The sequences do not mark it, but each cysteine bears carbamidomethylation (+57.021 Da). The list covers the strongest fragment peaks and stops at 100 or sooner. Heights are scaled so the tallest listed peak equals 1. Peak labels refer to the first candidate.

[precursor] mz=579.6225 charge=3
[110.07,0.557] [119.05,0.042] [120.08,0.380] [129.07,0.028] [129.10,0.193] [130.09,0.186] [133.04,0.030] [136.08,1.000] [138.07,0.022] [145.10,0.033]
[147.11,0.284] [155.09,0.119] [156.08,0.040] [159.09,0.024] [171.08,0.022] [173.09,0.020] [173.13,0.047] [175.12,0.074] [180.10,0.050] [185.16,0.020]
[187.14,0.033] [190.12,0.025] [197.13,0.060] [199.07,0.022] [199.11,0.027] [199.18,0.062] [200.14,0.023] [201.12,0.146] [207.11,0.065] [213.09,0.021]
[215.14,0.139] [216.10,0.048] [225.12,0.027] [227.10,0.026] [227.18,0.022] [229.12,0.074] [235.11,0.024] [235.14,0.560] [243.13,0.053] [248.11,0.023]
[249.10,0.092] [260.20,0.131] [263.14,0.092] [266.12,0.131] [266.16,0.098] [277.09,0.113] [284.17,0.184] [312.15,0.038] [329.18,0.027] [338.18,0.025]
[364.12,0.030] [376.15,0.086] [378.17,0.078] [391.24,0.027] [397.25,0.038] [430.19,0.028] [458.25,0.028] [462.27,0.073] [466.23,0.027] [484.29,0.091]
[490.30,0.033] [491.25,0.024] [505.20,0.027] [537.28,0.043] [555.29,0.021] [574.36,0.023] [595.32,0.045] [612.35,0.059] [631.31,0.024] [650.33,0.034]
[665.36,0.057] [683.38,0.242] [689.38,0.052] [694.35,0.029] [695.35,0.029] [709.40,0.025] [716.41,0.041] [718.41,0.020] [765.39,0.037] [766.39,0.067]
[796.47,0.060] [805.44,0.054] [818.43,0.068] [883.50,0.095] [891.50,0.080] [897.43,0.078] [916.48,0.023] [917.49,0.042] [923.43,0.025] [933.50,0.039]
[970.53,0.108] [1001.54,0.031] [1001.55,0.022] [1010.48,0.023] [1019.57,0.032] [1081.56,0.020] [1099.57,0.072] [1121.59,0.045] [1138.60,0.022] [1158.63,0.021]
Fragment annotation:
136.08  imm. Y
235.14  a2
110.07  imm. H
147.11  y1
683.38  y6
129.10  y1-H2O
130.09  y1-NH3
284.17  y2
201.12  internal SI
277.09  internal M(+15.99)E
970.53  y9
266.16  y2-H2O
883.50  y8
263.14  b2
484.29  y4
376.15  internal DLM(+15.99)
378.17  b3
229.12  internal DL
1099.57  y10
796.47  y7
612.35  y5
216.10  internal QS
173.13  internal SI-CO
595.32  y5-NH3
397.25  y3
364.12  internal M(+15.99)ES
505.20  internal DLM(+15.99)E
329.18  internal QSL
338.18  internal SLH
491.25  b4
1081.56  y10-H2O
Peptide matches:
#1 YVDLM(+15.99)ESSIAQSLHK | 99%
Modifications: oxidation on M5
Calculated monoisotopic mass: 1735.8451 Da
Error: +0.3 ppm
Share of listed intensity explained: 59%
Bond coverage: 13 of 14
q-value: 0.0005
Measured neutral mass: 1735.846 Da

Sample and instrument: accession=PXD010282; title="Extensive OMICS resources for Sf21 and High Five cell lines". The study's record names Spodoptera frugiperda and Trichoplusia ni. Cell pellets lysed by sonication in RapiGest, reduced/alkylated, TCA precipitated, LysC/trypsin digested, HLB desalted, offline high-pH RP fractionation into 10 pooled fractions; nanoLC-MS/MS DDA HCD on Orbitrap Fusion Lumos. Recorded for this sample: strain: Sf21; material: cells; extract: tryptic peptides, high pH reversed-phase prefractionated; method: MaxQuant Andromeda peak list, HCD FTMS. Digestion enzyme: trypsin. Charge deconvolution was applied to those fragments whose charge was readable.